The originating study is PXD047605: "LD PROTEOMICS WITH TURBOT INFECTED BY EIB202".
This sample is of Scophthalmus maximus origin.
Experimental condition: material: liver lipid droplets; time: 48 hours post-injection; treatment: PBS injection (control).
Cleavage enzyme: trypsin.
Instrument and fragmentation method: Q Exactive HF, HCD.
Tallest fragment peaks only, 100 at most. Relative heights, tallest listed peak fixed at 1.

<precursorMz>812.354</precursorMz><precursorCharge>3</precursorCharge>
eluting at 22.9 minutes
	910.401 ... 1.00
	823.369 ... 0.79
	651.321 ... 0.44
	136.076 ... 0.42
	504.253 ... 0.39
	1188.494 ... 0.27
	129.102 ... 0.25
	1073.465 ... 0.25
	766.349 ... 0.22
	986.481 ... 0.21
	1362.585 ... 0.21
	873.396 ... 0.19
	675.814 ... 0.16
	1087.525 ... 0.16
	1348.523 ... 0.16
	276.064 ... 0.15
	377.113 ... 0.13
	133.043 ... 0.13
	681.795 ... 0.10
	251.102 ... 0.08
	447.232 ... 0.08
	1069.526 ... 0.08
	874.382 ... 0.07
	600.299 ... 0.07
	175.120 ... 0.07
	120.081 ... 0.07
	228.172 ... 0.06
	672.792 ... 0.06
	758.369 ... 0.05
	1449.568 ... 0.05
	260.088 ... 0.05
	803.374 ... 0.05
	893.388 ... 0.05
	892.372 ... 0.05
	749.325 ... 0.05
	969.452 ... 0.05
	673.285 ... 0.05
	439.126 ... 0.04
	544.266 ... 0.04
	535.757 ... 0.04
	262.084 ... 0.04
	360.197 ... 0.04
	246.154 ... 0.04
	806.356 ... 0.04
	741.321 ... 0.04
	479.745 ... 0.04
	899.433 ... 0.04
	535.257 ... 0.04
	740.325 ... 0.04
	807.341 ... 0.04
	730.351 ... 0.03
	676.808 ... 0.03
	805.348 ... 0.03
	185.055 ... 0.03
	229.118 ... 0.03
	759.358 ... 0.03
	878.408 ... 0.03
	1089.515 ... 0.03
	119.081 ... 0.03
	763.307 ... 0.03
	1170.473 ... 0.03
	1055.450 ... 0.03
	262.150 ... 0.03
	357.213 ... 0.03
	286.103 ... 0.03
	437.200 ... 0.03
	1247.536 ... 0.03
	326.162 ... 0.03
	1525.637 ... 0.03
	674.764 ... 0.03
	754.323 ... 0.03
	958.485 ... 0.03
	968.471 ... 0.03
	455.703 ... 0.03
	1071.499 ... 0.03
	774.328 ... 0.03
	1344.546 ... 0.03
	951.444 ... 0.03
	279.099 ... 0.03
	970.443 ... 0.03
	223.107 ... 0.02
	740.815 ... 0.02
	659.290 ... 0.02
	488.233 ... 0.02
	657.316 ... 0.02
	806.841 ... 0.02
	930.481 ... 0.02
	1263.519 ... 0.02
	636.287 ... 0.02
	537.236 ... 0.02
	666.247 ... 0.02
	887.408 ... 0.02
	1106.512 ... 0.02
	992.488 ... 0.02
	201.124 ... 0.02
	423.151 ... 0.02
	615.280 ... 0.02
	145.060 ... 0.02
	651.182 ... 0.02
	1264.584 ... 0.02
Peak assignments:
- y(9)+, 910.40
- y(8)+, 823.37
- y(6)+, 651.32
- imm. Y, 136.08
- y(5)+, 504.25
- y(11)+, 1188.49
- y(10)+, 1073.47
- y(7)+, 766.35
- b(9)+, 986.48
- b(12)+, 1362.59
- b(8)+, 873.40
- b(10)+, 1087.53
- y(12)+, 1348.52
- internal C[Carbamidomethyl]D, 276.06
- internal TC[Carbamidomethyl]D, 377.11
- imm. C(cam), 133.04
- b(12)++, 681.80
- internal YS, 251.10
- y(4)+, 447.23
- b(10)-H2O+, 1069.53
- b(5)+, 600.30
- y(1)+, 175.12
- imm. F, 120.08
- b(2)+, 228.17
- b(12)-H2O++, 672.79
- b(7)+, 758.37
- y(13)+, 1449.57
- internal SGD, 260.09
- y(7)-NH3+, 749.33
- b(9)-NH3+, 969.45
- b(12)-NH3++, 673.29
- internal C[Carbamidomethyl]DY, 439.13
- b(10)++, 544.27
- b(10)-NH3++, 535.76
- internal TC[Carbamidomethyl], 262.08
- y(3)+, 360.20
- y(2)+, 246.15
- p-H2O+++, 806.36
- b(10)-H2O++, 535.26
- b(14)++ isotope, 807.34
- y(8)-H2O+, 805.35
- internal DL, 229.12
- y(11)-H2O+, 1170.47
- y(10)-H2O+, 1055.45
- b(3)+, 357.21
- b(8)++, 437.20
- y(6)++, 326.16
- b(13)+, 1525.64
- y(12)++, 674.76
- b(13)-H2O++, 754.32
- a(9)+, 958.49
- b(9)-H2O+, 968.47
- y(9)++, 455.70
- internal DY, 279.10
- internal YS-CO, 223.11
- b(6)+, 657.32
- b(14)++, 806.84
- y(10)++, 537.24
- y(12)-NH3++, 666.25
- internal DL-CO, 201.12
- internal DYSG, 423.15
- b(11)-H2O++, 615.28
- internal SG, 145.06
Potential peptides:
- VKENEGTDLTC[Carbamidomethyl]DYSGDFGSNAR (0.98)
Mods: carbamidomethylation on C11
Formula: C99H151N29O41S
Bond coverage: 19 of 21
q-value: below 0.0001
Observed mass: 2434.040 Da
Residues whose order the peaks leave open: V1-K2, N4-E5